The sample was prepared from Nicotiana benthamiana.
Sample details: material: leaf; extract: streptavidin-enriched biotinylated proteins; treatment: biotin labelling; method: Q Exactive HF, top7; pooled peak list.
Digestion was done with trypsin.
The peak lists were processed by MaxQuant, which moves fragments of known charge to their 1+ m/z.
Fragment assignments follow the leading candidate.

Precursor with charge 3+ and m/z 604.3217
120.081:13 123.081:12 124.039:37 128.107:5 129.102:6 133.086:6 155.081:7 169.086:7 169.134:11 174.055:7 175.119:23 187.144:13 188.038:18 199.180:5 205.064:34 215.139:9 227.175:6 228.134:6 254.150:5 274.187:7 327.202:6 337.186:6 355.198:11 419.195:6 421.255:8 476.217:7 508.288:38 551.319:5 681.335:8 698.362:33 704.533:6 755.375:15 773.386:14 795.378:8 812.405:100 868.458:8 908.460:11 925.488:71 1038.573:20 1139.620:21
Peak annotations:
120.081  immonium F
155.081  internal-GP
175.119  y1
187.144  internal-LT-CO
199.180  internal-IL-CO
205.064  b2
215.139  internal-LT
227.175  internal-IL
228.134  internal-LN
254.150  b3-CH4SO
274.187  y2
355.198  b4-CH4SO
419.195  b4
421.255  y3
476.217  b5
508.288  y4
681.335  y5-NH3
698.362  y5
755.375  b8-H2O
773.386  b8
795.378  y6-NH3
812.405  y6
868.458  b9-H2O
908.460  y7-NH3
925.488  y7
1038.573  y8
1139.620  y9
Candidate peptides: {"GM[Oxidation]LTGPVTILNW[Trp->Kynurenin]SFVR": "high, 90%"}
Modified residues: oxidation on M2 and oxidation to kynurenine on W12; Formula: C82H131N21O23S; Share of listed intensity explained: 79%; Backbone bonds with an ion: 12 of 15; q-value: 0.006; Observed mass: 1809.943 Da; Order not shown by the fragments: G1-M2, L3-T4, P6-V7